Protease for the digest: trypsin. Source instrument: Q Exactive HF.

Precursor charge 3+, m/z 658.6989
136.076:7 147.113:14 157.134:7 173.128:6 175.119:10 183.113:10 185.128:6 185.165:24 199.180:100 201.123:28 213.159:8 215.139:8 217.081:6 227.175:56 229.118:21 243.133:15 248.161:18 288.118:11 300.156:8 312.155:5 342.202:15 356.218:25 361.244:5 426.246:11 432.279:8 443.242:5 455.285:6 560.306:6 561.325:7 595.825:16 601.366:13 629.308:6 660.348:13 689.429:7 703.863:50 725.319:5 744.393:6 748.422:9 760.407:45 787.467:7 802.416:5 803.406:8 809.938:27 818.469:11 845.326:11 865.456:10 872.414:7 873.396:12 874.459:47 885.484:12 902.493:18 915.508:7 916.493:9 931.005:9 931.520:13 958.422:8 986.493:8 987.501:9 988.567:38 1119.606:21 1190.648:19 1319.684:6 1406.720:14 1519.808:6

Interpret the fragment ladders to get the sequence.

Precursor at m/z 658.6989 and 3+, hence neutral mass 1973.075 Da.

y series, read from the C-terminus, beginning at water plus a proton (19.018):
y1 147.113: +128.095 = K
y2 248.161: +101.048 = T
y3 361.244: +113.083 = L/I
y4 432.279: +71.035 = A
y5 561.325: +129.046 = E
y7 818.469: +257.144 = maybe E + K, or R + T; order not shown
y9 988.567: +170.098 = maybe A + V, or G + L/I; order not shown
y10 1119.606: +131.039 = M
y11 1190.648: +71.042 = A
y12 1319.684: +129.036 = E
y13 1406.720: +87.036 = S
y14 1519.808: +113.088 = L/I
MH+ exceeds the last y ion by 454.27, corresponding to a gap (residues unknown)

b series read N-terminus first; origin at a proton (1.007):
b2 227.175: +226.168 = possibly L/I + L/I
b3 356.218: +129.043 = E
b4 455.285: +99.067 = V

Result: <226.168>EVLSEAM<170.098><257.144>EALTK, incomplete where a mass is shown. L = Leu or Ile.

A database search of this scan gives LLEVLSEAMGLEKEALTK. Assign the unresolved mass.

226.168: LL, 226.168 by calculation
170.098: GL, 170.106 by calculation
257.144: EK, 257.138 by calculation
Total: 1973.075 Da calculated, 1973.075 Da from the precursor.

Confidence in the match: very strong
Interpreted peaks: 199.180 a2 | 227.175 b2 | 703.863 y13++ | 874.459 y16++ | 760.407 y14++ | 988.567 y9 | 201.123 int LS | 809.938 y15++ | 356.218 b3 | 185.165 int VL-CO | 1119.606 y10 | 229.118 int EV | 1190.648 y11 | 248.161 y2 | 595.825 y11++ | 342.202 int LEV | 243.133 int LE | 147.113 y1 | 1406.720 y13 | 660.348 y12++ | 288.118 int SEA | 818.469 y7 | 865.456 y16-H2O++ | 183.113 int LS-H2O | 931.005 y17++ | 432.279 y4 | 213.159 int VL | 300.156 int GLE | 215.139 int LT | 561.325 y5 | 157.134 int AL-CO | 1319.684 y12 | 455.285 b4 | 173.128 int LS-CO | 185.128 int AL | 217.081 int SE | 1519.808 y14 | 560.306 y10++ | 361.244 y3